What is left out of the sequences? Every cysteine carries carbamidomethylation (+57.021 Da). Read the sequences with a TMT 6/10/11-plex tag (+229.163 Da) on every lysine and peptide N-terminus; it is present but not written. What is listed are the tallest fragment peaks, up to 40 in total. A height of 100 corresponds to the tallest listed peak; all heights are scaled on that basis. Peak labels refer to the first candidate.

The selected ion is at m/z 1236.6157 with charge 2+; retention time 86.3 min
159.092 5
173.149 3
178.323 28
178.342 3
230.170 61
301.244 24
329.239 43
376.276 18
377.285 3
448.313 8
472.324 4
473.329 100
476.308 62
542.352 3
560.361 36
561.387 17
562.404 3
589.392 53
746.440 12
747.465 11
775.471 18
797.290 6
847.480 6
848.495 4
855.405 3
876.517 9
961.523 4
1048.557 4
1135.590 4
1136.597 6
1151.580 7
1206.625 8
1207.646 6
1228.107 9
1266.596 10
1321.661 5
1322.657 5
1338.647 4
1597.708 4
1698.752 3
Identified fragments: y1 +K (376.276); y2 +P (473.329); y3 +S (560.361); y4 +W (746.440); y5 +T (847.480); y6 +N (961.523); y7 +S (1048.557); y8 +S (1135.590); y9 +A (1206.625); y10 +D (1321.661); b1 +V (329.239); b2 +F (476.308); b3 +I (589.392); b4 +W (775.471); b5 +T (876.517); b7 +CD (1151.580); b8 +D (1266.596); y3-H2O (542.352); a1 (301.244); a2 (448.313); prec-NH3++ (1228.107); immonium W (159.092); tag ion (230.170); y10 M+1 (1322.657)
Leading candidate: VFIWTCDDASSNTWSPK
Match confidence: almost certain, 99%
Error: -1.2 ppm; Intensity explained: 83%; Bond coverage: 15 of 16; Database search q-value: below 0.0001; Source protein: Protein SEC13 homolog (SEC13, P55735); Protein's organism: Homo sapiens; Precursor neutral mass: 2471.217 Da; Order taken from the database: C6-D7

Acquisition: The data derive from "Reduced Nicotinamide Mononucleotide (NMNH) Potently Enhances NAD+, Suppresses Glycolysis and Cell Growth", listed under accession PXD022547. The sample analysed here came from Homo sapiens. Conditions of this sample: material: cultured cells. Digestion was done with trypsin. Instrument and fragmentation method: Orbitrap Fusion Lumos, HCD.